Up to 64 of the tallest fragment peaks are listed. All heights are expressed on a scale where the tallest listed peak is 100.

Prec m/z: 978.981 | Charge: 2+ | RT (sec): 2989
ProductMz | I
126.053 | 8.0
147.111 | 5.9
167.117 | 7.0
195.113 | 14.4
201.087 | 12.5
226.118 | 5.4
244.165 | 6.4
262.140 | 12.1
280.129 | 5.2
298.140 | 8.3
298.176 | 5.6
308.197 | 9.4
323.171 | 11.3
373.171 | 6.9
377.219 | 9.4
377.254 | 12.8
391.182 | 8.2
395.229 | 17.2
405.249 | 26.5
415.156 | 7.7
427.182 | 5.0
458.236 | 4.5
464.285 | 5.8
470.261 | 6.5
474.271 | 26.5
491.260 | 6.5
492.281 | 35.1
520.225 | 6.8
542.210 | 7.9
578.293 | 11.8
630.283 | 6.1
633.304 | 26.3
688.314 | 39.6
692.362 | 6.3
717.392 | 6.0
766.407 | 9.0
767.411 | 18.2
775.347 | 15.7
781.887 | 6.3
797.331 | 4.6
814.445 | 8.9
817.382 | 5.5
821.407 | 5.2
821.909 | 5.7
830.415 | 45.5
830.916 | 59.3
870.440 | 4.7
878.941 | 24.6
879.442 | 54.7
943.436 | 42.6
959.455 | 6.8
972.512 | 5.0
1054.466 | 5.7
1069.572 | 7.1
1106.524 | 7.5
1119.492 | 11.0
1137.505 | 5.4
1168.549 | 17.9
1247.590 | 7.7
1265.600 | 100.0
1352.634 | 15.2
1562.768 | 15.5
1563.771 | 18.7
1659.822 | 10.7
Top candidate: EAPPPLSPPQPASPAEEDK, 99%
PTMs: none | Calculated monoisotopic mass: 1955.9476 Da | Cleavages seen: 13 of 18 | Species: Homo sapiens | Observed mass: 1955.947 Da | Residues the ladder does not order: E1-A2, P5-L6, P9-Q10, P11-A12, P14-A15
Assignments: 147.111 y1+ | 262.140 y2+ | 391.182 y3+ | 520.225 y4+ | 688.314 y6+ | 775.347 y7+ | 943.436 y9+ | 1168.549 y11+ | 1265.600 y12+ | 633.304 y12++ | 1352.634 y13+ | 1562.768 y15+ | 781.887 y15++ | 1659.822 y16+ | 830.415 y16++ | 878.941 y17++ | 201.087 b2+ | 298.140 b3+ | 692.362 b7+ | 373.171 y3-H2O+ | 1054.466 y10-NH3+ | 1247.590 y12-H2O+ | 821.407 y16-H2O++ | 821.909 y16-NH3++ | 280.129 b3-H2O+ | 167.117 internal PP-CO | 195.113 internal PP | 226.118 internal PQ | 298.176 internal PLS | 308.197 internal PPL | 323.171 internal PPQ | 395.229 internal PPLS | 405.249 internal PPPL | 427.182 internal PAEE | 491.260 internal PPQPA | 492.281 internal PPPLS | 542.210 internal PAEED | 578.293 internal PPQPAS | 830.916 y16++ isotope | 1563.771 y15+ isotope

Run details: Biological source: Homo sapiens. Recorded for this sample: clinical group: histologically normal; time: fetal; material: placenta; extract: basic reversed-phase peptide fractionation; method: basic reversed-phase fractionation, LTQ Orbitrap Elite; fraction: 23. Acquired with HCD fragmentation.